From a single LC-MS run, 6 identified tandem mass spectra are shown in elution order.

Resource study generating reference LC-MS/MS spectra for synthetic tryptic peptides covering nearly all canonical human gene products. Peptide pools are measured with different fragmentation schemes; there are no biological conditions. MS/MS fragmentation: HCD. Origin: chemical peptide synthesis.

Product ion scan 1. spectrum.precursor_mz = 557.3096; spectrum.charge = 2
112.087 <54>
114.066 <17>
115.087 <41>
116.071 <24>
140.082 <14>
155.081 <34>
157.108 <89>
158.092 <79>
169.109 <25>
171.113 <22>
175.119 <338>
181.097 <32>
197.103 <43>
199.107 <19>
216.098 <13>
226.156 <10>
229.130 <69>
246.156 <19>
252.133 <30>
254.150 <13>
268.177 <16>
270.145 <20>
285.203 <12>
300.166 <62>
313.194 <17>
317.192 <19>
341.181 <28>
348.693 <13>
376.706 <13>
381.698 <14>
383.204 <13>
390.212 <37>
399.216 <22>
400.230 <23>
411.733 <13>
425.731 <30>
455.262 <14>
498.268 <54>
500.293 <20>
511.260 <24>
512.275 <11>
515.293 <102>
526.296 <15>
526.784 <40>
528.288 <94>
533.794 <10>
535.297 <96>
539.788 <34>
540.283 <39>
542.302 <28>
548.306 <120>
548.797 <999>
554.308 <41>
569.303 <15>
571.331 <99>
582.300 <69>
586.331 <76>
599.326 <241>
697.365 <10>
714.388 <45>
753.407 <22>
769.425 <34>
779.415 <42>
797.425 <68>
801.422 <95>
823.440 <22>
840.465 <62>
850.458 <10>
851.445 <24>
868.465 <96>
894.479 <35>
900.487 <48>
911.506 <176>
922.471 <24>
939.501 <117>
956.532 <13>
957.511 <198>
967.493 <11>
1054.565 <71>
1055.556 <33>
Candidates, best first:
1. RGVSQAPTAAR, 99%
Fragment annotation:
- R-NH3 immonium, 112.09
- y1-H2O, 157.11
- y1-NH3, 158.09
- int. PT-CO, 171.11
- y1, 175.12
- int. PT-H2O, 181.10
- b2-NH3, 197.10
- int. PT, 199.11
- int. SQ, 216.10
- y2-NH3, 229.13
- y2, 246.16
- int. APT-H2O, 252.13
- int. APT, 270.15
- a3, 285.20
- b6 2+, 300.17
- b3, 313.19
- y3, 317.19
- int. APTA, 341.18
- b7 2+, 348.69
- b4-NH3, 383.20
- b8-H2O 2+, 390.21
- b8 2+, 399.22
- b4, 400.23
- b9-H2O 2+, 425.73
- y5-NH3, 498.27
- a5, 500.29
- b5-NH3, 511.26
- y5, 515.29
- b5, 528.29
- prec-H2O 2+, 548.31
- prec-NH3 2+, 548.80
- y6-NH3, 569.30
- a6, 571.33
- b6-NH3, 582.30
- y6, 586.33
- b6, 599.33
- y7-NH3, 697.37
- y7, 714.39
- b8-H2O, 779.42
- b8, 797.43
- y8, 801.42
- a9, 840.47
- b9-H2O, 850.46
- b9, 868.47
- y9, 900.49
- a10, 911.51
- b10-NH3, 922.47
- b10, 939.50
- y10, 957.51

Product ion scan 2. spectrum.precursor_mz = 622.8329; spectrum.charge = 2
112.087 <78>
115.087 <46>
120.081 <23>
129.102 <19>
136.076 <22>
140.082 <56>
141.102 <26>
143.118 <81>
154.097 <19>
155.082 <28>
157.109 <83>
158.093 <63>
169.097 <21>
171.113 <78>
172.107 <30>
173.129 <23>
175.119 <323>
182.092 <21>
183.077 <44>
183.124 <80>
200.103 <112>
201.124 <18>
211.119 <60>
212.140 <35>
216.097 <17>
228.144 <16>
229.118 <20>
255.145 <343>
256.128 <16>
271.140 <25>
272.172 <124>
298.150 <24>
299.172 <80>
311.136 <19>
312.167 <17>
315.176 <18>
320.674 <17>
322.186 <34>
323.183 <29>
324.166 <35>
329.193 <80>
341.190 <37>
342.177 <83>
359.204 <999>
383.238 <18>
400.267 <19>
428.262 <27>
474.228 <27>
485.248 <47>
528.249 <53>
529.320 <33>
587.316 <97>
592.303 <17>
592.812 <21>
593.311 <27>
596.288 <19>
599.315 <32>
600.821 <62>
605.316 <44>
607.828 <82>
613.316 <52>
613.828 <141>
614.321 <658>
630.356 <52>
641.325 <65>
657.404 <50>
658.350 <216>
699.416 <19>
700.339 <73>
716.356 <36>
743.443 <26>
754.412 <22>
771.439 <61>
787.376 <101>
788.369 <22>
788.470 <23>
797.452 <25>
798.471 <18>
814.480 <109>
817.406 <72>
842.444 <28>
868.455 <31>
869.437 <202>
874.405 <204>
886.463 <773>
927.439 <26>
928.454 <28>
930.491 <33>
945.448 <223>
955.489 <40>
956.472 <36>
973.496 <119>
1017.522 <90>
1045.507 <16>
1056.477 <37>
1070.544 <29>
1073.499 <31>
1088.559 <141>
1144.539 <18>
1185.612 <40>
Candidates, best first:
1. RASLTELDSPR, 99%
Fragment annotation:
- R-NH3 immonium, 112.09
- y1-H2O, 157.11
- y1-NH3, 158.09
- int. SL-CO, 173.13
- y1, 175.12
- int. SL, 201.12
- b2-NH3, 211.12
- b2, 228.14
- int. LD, 229.12
- y2-NH3, 255.15
- y2, 272.17
- b3-NH3, 298.15
- b3, 315.18
- b6-H2O 2+, 320.67
- y3-H2O, 341.19
- y3-NH3, 342.18
- y3, 359.20
- a4, 400.27
- b4, 428.26
- y4, 474.23
- y5, 587.32
- prec-H2O 2+, 613.83
- prec-NH3 2+, 614.32
- a6, 630.36
- b6-NH3, 641.33
- b6, 658.35
- y6, 716.36
- a7, 743.44
- b7-NH3, 754.41
- b7, 771.44
- y7, 817.41
- b8-H2O, 868.46
- b8-NH3, 869.44
- b8, 886.46
- y8, 930.49
- b9-H2O, 955.49
- b9-NH3, 956.47
- b9, 973.50
- y9, 1017.52
- b10, 1070.54
- y10, 1088.56

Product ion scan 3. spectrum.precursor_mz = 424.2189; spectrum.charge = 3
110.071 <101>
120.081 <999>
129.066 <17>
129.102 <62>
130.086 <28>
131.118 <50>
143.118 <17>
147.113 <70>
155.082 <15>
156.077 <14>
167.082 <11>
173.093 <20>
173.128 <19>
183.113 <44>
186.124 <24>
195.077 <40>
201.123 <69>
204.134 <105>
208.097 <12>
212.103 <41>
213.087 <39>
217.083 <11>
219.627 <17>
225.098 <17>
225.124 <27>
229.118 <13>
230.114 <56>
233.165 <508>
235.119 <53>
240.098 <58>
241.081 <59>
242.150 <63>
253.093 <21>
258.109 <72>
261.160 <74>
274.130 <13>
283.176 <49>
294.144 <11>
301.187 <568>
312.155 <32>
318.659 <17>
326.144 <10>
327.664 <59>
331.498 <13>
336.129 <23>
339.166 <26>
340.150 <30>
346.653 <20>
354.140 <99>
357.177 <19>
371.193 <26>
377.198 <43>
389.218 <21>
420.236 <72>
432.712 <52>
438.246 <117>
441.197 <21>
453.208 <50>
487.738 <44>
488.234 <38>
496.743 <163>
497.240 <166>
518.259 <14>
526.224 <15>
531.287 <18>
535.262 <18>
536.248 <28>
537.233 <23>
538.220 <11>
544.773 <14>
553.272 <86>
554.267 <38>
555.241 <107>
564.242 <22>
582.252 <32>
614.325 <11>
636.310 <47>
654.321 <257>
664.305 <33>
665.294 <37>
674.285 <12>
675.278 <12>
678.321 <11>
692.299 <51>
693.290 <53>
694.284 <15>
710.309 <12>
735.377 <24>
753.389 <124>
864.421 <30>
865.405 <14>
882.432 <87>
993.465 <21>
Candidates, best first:
1. FLQEVTDHPGK, 99%
Fragment annotation:
- H immonium, 110.07
- F immonium, 120.08
- y1-H2O, 129.10
- y1-NH3, 130.09
- y1, 147.11
- int. PG, 155.08
- int. VT-CO, 173.13
- int. VT-H2O, 183.11
- y2-H2O, 186.12
- int. VT, 201.12
- y2, 204.13
- int. TD, 217.08
- y4 2+, 219.63
- int. DH-CO, 225.10
- int. EV, 229.12
- int. QE-CO, 230.11
- a2, 233.17
- int. HP, 235.12
- int. QE-H2O, 240.10
- int. LQ, 242.15
- int. DH, 253.09
- int. QE, 258.11
- b2, 261.16
- y3-H2O, 283.18
- y3, 301.19
- y6-H2O 2+, 318.66
- y6 2+, 327.66
- int. TDH-H2O, 336.13
- int. QEV-H2O, 339.17
- int. TDH, 354.14
- int. QEV, 357.18
- int. LQE, 371.19
- y7 2+, 377.20
- b3, 389.22
- y4-H2O, 420.24
- y8-H2O 2+, 432.71
- y4, 438.25
- int. VTDH, 453.21
- y9-H2O 2+, 496.74
- y9-NH3 2+, 497.24
- b4, 518.26
- y5-H2O, 535.26
- y5-NH3, 536.25
- y5, 553.27
- y6-H2O, 636.31
- y6, 654.32
- y7-H2O, 735.38
- y7, 753.39
- y8-H2O, 864.42
- y8-NH3, 865.41
- y8, 882.43
- y9-NH3, 993.47

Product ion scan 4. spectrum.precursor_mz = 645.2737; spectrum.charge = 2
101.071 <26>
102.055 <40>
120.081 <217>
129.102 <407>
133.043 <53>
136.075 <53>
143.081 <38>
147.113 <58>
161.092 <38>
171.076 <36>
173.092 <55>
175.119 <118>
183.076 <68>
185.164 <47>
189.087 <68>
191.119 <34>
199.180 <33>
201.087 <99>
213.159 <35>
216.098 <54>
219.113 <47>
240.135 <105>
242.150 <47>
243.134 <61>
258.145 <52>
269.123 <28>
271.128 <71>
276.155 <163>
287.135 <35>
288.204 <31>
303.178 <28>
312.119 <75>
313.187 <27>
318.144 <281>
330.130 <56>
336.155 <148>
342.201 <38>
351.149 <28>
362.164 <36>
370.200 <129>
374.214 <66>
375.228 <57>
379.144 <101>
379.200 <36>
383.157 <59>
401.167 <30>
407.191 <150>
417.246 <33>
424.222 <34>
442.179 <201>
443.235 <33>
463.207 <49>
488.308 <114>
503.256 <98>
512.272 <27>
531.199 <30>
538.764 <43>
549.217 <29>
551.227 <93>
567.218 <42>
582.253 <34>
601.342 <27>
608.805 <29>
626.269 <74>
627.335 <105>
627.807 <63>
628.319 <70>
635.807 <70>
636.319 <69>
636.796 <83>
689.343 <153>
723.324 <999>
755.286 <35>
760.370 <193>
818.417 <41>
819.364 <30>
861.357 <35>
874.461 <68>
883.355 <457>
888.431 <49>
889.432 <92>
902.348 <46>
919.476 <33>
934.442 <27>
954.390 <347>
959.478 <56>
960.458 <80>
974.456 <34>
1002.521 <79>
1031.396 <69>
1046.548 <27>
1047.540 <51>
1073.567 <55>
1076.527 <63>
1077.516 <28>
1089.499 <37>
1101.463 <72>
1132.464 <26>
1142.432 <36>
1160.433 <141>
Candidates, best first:
1. STFAC(cam)PYC(cam)GAR, 99%
Fragment annotation:
- F immonium, 120.08
- C(cam) immonium, 133.04
- Y immonium, 136.08
- a2, 161.09
- b2-H2O, 171.08
- y1, 175.12
- b2, 189.09
- int. FA-CO, 191.12
- int. FA, 219.11
- y3, 303.18
- b3-H2O, 318.14
- b3, 336.16
- y6 2+, 362.16
- int. FAC(cam), 379.14
- b4, 407.19
- y7 2+, 442.18
- y4, 463.21
- b5-H2O, 549.22
- y9 2+, 551.23
- b5, 567.22
- y5, 626.27
- y6, 723.32
- y7, 883.36
- y8, 954.39
- y9, 1101.46

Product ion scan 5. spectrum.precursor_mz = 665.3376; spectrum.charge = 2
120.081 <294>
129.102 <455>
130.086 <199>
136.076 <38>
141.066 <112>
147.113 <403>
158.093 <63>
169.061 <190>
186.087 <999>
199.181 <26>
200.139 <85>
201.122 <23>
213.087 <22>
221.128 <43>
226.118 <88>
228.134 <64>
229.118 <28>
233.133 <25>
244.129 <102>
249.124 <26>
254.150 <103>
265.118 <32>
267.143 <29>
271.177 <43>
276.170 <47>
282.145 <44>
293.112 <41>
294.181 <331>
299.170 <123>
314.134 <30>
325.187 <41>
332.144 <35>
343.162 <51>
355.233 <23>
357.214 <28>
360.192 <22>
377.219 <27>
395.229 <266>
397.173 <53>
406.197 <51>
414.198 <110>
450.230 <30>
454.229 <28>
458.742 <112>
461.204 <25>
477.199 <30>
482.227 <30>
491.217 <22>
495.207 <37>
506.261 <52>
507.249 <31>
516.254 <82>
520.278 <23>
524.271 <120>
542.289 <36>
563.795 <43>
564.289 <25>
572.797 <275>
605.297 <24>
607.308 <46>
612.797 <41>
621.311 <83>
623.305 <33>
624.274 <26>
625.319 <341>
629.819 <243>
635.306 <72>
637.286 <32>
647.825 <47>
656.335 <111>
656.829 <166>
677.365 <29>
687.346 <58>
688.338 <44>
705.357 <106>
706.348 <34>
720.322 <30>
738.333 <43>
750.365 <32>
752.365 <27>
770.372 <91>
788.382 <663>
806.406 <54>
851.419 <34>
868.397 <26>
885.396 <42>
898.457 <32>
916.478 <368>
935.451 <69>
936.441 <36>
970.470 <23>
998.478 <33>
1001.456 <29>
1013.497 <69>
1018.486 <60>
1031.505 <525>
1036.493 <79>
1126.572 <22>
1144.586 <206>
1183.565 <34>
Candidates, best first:
1. ANLDKYTETFK, 99%
Fragment annotation:
- F immonium, 120.08
- y1-H2O, 129.10
- y1-NH3, 130.09
- Y immonium, 136.08
- y1, 147.11
- a2, 158.09
- b2-NH3, 169.06
- b2, 186.09
- int. NL-CO, 200.14
- int. LD-CO, 201.12
- int. TF-CO, 221.13
- int. NL, 228.13
- int. LD, 229.12
- int. DK, 244.13
- int. TF, 249.12
- int. YT, 265.12
- a3, 271.18
- y2-H2O, 276.17
- b3-NH3, 282.15
- y2, 294.18
- b3, 299.17
- int. TET-H2O, 314.13
- int. TET, 332.14
- int. NLD, 343.16
- int. LDK, 357.21
- y3-H2O, 377.22
- y3, 395.23
- b4-NH3, 397.17
- b4, 414.20
- y7-NH3 2+, 450.23
- y7 2+, 458.74
- int. YTET, 495.21
- y4-H2O, 506.26
- y4-NH3, 507.25
- y8 2+, 516.25
- int. LDKY, 520.28
- y4, 524.27
- b5, 542.29
- y9-H2O 2+, 563.80
- y9-NH3 2+, 564.29
- y9 2+, 572.80
- y5-H2O, 607.31
- y10-NH3 2+, 621.31
- y5, 625.32
- y10 2+, 629.82
- prec-H2O 2+, 656.34
- prec-NH3 2+, 656.83
- a6, 677.37
- b6-H2O, 687.35
- b6, 705.36
- y6-H2O, 770.37
- y6, 788.38
- b7, 806.41
- y7, 916.48
- b8, 935.45
- y8-H2O, 1013.50
- b9-H2O, 1018.49
- y8, 1031.51
- b9, 1036.49
- y9-H2O, 1126.57
- y9, 1144.59
- b10, 1183.57

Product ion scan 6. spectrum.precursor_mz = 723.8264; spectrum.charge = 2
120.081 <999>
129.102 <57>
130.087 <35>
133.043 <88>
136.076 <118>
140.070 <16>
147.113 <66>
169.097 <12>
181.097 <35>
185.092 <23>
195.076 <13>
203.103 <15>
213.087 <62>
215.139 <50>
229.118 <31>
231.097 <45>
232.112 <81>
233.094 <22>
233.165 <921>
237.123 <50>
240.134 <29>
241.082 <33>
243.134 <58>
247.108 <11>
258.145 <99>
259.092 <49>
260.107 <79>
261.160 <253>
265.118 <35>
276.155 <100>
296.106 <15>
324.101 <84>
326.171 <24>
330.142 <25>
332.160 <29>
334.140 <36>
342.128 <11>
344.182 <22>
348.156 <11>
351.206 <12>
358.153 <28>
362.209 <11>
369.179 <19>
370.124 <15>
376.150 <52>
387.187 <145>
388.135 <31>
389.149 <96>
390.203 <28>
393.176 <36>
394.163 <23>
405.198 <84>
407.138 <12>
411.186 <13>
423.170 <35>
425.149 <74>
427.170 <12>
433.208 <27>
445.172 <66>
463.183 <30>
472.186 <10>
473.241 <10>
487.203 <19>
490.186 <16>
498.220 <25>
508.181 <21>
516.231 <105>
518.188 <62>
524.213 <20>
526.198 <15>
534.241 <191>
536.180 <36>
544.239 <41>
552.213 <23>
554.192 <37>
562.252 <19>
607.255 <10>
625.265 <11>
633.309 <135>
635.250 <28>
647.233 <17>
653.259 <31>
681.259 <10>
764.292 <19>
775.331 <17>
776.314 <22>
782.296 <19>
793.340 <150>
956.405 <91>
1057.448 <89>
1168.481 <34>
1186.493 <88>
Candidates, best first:
1. FLETYC(cam)VEEEK, 99%
Fragment annotation:
- F immonium, 120.08
- y1-H2O, 129.10
- y1-NH3, 130.09
- C(cam) immonium, 133.04
- Y immonium, 136.08
- y1, 147.11
- int. ET-CO, 203.10
- int. ET-H2O, 213.09
- int. LE-CO, 215.14
- int. VE, 229.12
- int. ET, 231.10
- int. C(cam)V-CO, 232.11
- a2, 233.17
- int. TY-CO, 237.12
- int. EE-H2O, 241.08
- int. LE, 243.13
- int. TY-H2O, 247.11
- y2-H2O, 258.15
- int. EE, 259.09
- int. C(cam)V, 260.11
- b2, 261.16
- int. TY, 265.12
- y2, 276.16
- int. YC(cam)-CO, 296.11
- int. YC(cam), 324.10
- int. LET-H2O, 326.17
- int. LET, 344.18
- a3, 362.21
- int. EEE-H2O, 370.12
- int. ETY-H2O, 376.15
- y3-H2O, 387.19
- int. EEE, 388.14
- int. C(cam)VE, 389.15
- b3, 390.20
- int. ETY, 394.16
- y3, 405.20
- int. TYC(cam)-H2O, 407.14
- int. YC(cam)V, 423.17
- int. TYC(cam), 425.15
- b4-H2O, 473.24
- int. VEEE, 487.20
- y4-H2O, 516.23
- int. C(cam)VEE, 518.19
- y4, 534.24
- int. YC(cam)VE, 552.21
- int. ETYC(cam), 554.19
- y5, 633.31
- y6-H2O, 775.33
- y6-NH3, 776.31
- y6, 793.34
- y7, 956.41
- y8, 1057.45
- y9-H2O, 1168.48
- y9, 1186.49